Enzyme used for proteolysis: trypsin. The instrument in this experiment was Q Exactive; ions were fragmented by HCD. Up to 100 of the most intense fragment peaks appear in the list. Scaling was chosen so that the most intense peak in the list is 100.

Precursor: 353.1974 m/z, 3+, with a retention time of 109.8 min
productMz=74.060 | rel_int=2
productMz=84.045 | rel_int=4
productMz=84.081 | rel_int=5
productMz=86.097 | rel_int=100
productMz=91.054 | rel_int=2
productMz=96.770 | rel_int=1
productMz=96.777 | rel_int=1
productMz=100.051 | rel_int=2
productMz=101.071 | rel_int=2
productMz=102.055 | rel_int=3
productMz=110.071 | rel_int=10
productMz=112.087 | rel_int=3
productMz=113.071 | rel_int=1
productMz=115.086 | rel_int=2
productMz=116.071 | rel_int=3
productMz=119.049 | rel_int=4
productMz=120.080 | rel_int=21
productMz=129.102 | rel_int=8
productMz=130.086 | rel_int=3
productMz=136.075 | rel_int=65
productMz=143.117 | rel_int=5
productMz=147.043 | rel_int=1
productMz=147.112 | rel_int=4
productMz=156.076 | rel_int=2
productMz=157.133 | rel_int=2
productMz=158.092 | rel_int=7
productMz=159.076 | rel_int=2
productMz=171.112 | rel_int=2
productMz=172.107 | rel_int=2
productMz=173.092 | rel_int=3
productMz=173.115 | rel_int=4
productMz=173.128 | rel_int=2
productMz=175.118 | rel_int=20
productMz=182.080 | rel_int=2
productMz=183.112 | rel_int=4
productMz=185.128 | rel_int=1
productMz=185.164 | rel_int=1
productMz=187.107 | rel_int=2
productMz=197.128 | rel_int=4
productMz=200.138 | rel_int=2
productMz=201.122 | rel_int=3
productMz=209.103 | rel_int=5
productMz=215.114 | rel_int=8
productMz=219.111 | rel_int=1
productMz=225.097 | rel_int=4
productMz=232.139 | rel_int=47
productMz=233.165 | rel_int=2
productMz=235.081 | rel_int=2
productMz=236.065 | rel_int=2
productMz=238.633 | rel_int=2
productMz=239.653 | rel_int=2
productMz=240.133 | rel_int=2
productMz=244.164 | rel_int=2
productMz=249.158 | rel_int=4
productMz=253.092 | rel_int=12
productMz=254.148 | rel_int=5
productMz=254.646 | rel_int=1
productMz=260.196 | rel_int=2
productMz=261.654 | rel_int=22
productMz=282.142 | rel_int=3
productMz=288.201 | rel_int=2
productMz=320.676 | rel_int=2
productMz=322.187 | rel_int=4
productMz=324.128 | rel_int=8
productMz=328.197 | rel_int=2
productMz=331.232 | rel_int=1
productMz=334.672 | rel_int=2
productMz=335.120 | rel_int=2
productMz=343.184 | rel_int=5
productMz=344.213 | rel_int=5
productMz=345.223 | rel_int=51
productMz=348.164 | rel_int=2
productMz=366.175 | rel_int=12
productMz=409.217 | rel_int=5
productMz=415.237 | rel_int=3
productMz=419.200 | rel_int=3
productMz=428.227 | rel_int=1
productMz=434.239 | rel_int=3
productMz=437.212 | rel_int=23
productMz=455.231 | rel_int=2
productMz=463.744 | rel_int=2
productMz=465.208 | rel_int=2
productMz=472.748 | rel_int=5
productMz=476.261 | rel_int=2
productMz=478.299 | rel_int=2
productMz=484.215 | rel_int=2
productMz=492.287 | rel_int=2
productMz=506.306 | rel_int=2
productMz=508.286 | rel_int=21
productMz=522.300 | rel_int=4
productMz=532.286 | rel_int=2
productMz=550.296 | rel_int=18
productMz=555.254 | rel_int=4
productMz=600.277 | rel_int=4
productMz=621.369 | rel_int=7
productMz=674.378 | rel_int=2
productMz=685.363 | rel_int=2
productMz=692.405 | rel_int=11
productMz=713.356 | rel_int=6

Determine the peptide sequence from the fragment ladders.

The precursor's neutral mass is 1056.570 Da, given m/z 353.1974 and charge 3+.

y series, read from the C-terminus, starting from water plus a proton (19.018):
y1 175.118: +156.100 = R
y2 232.139: +57.021 = G
y3 345.223: +113.084 = L/I
y4 508.286: +163.063 = Y
y5 621.369: +113.083 = L/I
y6 692.405: +71.036 = A
What is left from the last y ion to MH+: 365.17 = a stretch that the mass alone does not identify

The b-ion series, read from the N-terminus, with a start of 1.007 (one proton):
b? 366.175: +365.168 = a stretch that the mass alone does not identify
b? 437.212: +71.037 = A
b? 550.296: +113.084 = L/I
b? 713.356: +163.060 = Y
Gap from the last b ion to MH+ - H2O: 326.21 = a stretch that the mass alone does not identify

Together the steps give <365.168>ALYLGR, with each open stretch written as its mass. I and L are not distinguished.

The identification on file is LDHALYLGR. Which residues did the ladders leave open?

- LDH: calculated 365.170, observed 365.168
The whole peptide comes to 1056.572 Da, against 1056.570 measured.

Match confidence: 99%
Fragment annotation:
m/z 86.097: imm L/I
m/z 110.071: imm H
m/z 112.087: imm R-NH3
m/z 136.075: imm Y
m/z 143.117: internal LG-CO
m/z 157.133: internal AL-CO
m/z 158.092: y1-NH3
m/z 171.112: internal LG
m/z 173.115: y3++
m/z 175.118: y1
m/z 185.128: internal AL
m/z 201.122: a2
m/z 209.103: internal HA
m/z 215.114: y2-NH3
m/z 219.111: b4++
m/z 225.097: internal DH-CO
m/z 232.139: y2
m/z 253.092: internal DH
m/z 254.646: y4++
m/z 322.187: internal HAL
m/z 324.128: internal DHA
m/z 328.197: y3-NH3
m/z 345.223: y3
m/z 348.164: b3-H2O
m/z 366.175: b3
m/z 409.217: a4
m/z 415.237: y7++
m/z 419.200: b4-H2O
m/z 437.212: b4
m/z 463.744: y8-H2O++
m/z 472.748: y8++
m/z 508.286: y4
m/z 522.300: a5
m/z 532.286: b5-H2O
m/z 550.296: b5
m/z 621.369: y5
m/z 685.363: a6
m/z 692.405: y6
m/z 713.356: b6